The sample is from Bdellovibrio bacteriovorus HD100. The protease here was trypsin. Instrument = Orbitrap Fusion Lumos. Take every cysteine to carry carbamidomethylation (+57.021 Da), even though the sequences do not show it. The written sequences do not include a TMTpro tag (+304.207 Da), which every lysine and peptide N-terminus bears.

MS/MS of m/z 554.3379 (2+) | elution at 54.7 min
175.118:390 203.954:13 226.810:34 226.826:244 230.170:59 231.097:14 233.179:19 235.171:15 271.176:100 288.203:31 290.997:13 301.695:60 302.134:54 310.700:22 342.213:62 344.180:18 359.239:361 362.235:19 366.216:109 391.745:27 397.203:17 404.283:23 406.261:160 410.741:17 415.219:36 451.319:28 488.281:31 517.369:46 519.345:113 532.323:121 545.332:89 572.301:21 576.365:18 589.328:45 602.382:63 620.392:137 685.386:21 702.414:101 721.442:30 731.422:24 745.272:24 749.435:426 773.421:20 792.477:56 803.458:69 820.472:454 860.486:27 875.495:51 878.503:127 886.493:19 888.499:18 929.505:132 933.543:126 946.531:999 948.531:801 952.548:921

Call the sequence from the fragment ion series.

Precursor record: m/z 554.3379 | charge 2+ | neutral mass 1106.661 Da.

y series (read from the C-terminus; start 19.018, water plus a proton):
y1 175.118: +156.100 = R
y2 288.203: +113.085 = L/I
y3 359.239: +71.036 = A
y4 488.281: +129.042 = E
y5 589.328: +101.047 = T
y6 702.414: +113.086 = L/I
From the last y ion up to MH+: 405.25 = T with the terminal +304.21

Reading from the N-terminal end, the b series starts at a proton (1.007):
b1 406.261: +405.254 = T with the terminal +304.21
b2 519.345: +113.084 = L/I
b3 620.392: +101.047 = T
b4 749.435: +129.043 = E
b5 820.472: +71.037 = A
Interval from the last b ion to the full peptide (MH+ less H2O): 269.19 = a gap (could be L/I + R, in either order)

Calculated mass 1106.662 Da; matched peptide TLTEALR. The mass differences alone cannot distinguish L from I.

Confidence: high, 99%
Assignments:
mz,ion
175.118,y1+
271.176,y2-NH3+
288.203,y2+
302.134,internal-TEA
342.213,y3-NH3+
344.180,internal-LTE
359.239,y3+
406.261,b1+
415.219,internal-LTEA
488.281,y4+
519.345,b2+
545.332,parent-H2O++
572.301,y5-NH3+
589.328,y5+
602.382,b3-H2O+
620.392,b3+
685.386,y6-NH3+
702.414,y6+
721.442,a4+
731.422,b4-H2O+
749.435,b4+
792.477,a5+
820.472,b5+